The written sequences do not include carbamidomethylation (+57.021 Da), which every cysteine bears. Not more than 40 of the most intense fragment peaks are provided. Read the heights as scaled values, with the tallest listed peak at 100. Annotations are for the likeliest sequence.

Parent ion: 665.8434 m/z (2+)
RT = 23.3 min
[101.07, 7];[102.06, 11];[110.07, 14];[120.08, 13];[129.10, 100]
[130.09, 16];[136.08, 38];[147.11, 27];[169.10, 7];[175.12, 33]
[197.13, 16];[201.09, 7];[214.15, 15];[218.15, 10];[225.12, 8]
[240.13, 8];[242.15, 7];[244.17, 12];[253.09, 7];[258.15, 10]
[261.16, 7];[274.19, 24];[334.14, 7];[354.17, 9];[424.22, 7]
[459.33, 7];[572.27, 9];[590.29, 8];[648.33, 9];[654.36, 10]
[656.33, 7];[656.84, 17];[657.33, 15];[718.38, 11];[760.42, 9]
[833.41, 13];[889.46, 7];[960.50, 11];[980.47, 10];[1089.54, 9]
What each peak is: 101.07 (a1) | 102.06 (imm E) | 129.10 (y1-18) | 130.09 (y1-17) | 147.11 (y1) | 214.15 (a2) | 218.15 (y2) | 225.12 (b2-17) | 242.15 (b2) | 354.17 (b3-17) | 424.22 (b4-18) | 459.33 (y4) | 656.84 (parent-18^2) | 657.33 (parent-17^2) | 760.42 (y7) | 889.46 (y8) | 960.50 (y9) | 1089.54 (y10)
Candidate: QLEAEN[Deamidated]ADLKAK - fairly high, 90%
Molecular formula: C56H95N15O22 | Precursor error: -4.0 ppm | Explained intensity: 51% | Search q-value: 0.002 | Measured neutral mass: 1329.672 Da | Order not shown by the fragments: Q1-L2, N6-D8, L9-K10

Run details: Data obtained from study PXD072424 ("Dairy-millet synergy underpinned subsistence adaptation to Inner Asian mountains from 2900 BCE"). Recorded for this sample: organism: Homo sapiens; material: dental calculus; extract: EDTA demineralization, FASP tryptic digest. Digestion was done with trypsin. Note that the instrument was Q Exactive HF.